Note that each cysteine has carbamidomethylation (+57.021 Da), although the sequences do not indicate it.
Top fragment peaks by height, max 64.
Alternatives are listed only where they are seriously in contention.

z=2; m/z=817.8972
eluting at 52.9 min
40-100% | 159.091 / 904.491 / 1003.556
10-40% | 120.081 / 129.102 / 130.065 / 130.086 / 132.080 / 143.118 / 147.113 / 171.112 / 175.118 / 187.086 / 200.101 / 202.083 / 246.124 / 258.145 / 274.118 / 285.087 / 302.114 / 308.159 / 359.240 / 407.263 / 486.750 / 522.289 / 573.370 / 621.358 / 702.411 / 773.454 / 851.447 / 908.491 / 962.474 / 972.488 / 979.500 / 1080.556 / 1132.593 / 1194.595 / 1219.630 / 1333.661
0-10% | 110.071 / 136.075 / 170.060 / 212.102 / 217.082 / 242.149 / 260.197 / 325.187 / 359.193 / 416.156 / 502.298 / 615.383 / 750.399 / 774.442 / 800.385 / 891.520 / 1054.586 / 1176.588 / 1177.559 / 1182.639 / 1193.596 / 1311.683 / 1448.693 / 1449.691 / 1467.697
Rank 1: WDNSEVMAETLALR 99%
Mods: none; Monoisotopic mass: 1633.7770 Da; Precursor mass error: +1.7 ppm; Share of listed intensity explained: 39%; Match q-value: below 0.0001; Precursor neutral mass: 1633.780 Da; Order not shown by the fragments: T10-L11, A12-L13
Peak labels: 159.091: Imm-W, 175.118: y1, 274.118: a2, 302.114: b2, 359.240: y3, 416.156: b3, 573.370: y5, 702.411: y6, 773.454: y7, 904.491: y8, 1003.556: y9, 1132.593: y10, 1219.630: y11, 1333.661: y12, 1448.693: y13, 1449.691: y13 iso1

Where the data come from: Protease: trypsin. The fragmentation method was HCD, and the measurements were made on Q Exactive.